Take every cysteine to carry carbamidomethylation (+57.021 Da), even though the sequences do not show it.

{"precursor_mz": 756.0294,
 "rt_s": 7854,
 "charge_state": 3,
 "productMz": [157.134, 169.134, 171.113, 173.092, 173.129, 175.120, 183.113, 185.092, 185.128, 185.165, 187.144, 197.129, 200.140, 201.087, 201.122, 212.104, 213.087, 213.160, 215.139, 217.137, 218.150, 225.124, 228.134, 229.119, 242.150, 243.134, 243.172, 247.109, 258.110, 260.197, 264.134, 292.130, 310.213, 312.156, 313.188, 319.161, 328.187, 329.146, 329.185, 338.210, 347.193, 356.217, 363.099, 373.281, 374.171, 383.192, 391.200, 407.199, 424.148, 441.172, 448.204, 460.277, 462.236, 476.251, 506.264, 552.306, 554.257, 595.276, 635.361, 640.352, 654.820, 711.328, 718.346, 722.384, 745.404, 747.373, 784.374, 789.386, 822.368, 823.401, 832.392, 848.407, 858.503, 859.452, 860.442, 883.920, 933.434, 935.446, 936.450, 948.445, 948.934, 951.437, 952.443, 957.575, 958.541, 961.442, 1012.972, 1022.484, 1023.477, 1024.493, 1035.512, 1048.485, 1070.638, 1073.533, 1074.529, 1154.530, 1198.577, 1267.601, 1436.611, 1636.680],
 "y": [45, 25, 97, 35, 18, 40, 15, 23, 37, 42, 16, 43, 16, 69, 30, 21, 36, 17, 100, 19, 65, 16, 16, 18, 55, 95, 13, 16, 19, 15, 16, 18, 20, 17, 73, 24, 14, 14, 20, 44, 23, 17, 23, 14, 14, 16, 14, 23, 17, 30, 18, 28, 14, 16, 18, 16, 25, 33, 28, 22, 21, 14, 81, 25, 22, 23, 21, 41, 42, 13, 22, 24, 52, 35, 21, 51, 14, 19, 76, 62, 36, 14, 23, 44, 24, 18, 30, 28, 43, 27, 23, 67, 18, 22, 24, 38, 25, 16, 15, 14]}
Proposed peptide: GIAEEAQFRAEELSCDLEAK
Match confidence: 0.99
Also possible: none in contention
Modifications: only the fixed ones
Molecular formula: C95H152N26O36S
Calculated mass: 2265.0583 Da
Precursor error: +3.5 ppm
Intensity explained: 25%
Bonds covered: 12 of 19
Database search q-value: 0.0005
From protein: Spindle apparatus protein lin-5 (lin-5, P45970)
Position in protein: 266-285
Species: Caenorhabditis elegans
Neutral mass: 2265.066 Da
Order not fixed by the main ion series: G1-I2, F8-A10, S14-D16, A19-K20
Marked peaks:
- b2, 171.113
- y2-H2O, 200.140
- y2-NH3, 201.122
- y2, 218.150
- b3, 242.150
- internal-EAQ, 329.146
- y3-H2O, 329.185
- y3, 347.193
- internal-SCD, 363.099
- y4, 460.277
- y13 2+, 784.374
- y7, 822.368
- y14 2+, 848.407
- y15 2+, 883.920
- y8, 935.446
- y16 2+, 948.445
- b17-H2O 2+, 951.437
- y17 2+, 1012.972
- y18 2+, 1048.485
- b10, 1073.533
- b10 13C, 1074.529

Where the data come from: Species in the dataset: Caenorhabditis elegans and Homo sapiens. Peptides were produced with trypsin as the protease. Fragment spectra were generated by HCD and measured on Q Exactive HF.